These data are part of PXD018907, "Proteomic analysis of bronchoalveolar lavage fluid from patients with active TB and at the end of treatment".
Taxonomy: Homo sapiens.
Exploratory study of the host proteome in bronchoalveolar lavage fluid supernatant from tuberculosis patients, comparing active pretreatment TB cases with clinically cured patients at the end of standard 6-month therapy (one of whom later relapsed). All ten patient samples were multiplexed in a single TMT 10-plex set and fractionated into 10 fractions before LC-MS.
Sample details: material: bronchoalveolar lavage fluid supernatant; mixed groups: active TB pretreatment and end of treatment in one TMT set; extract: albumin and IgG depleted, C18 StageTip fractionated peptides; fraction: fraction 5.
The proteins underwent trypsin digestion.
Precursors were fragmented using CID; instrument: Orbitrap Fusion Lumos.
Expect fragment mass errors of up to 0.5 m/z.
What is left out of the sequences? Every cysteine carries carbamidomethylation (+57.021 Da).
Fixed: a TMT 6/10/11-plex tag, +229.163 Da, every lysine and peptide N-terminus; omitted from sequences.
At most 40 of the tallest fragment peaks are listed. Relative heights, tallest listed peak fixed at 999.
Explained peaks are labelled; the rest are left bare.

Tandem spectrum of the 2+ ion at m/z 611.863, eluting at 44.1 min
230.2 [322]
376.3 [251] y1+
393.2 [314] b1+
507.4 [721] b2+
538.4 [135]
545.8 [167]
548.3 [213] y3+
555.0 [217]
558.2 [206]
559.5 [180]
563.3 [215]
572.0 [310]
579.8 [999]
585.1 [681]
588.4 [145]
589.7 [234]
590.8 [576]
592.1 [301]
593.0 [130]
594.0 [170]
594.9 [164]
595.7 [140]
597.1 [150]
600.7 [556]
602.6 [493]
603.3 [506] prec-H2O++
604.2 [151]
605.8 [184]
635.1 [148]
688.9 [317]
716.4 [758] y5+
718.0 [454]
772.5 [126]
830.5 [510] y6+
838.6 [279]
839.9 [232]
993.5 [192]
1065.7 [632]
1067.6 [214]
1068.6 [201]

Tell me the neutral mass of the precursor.
Take the m/z, subtract 1.00728, multiply what remains by 2, and you get 1221.711 Da.

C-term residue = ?
K = lysine.

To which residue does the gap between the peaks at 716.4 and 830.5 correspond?
The two peaks differ by 114.1; this matches asparagine (N), residue mass 114.0.

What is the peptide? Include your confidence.
YNPATAK [high, 95%]

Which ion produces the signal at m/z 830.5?
The m/z 830.5 peak is y6+, meaning the last 6 residues (NPATAK), charge 1+.

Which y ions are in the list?
y1, y3, y5 and y6.

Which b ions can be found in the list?
b1 and b2.

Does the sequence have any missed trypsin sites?
No.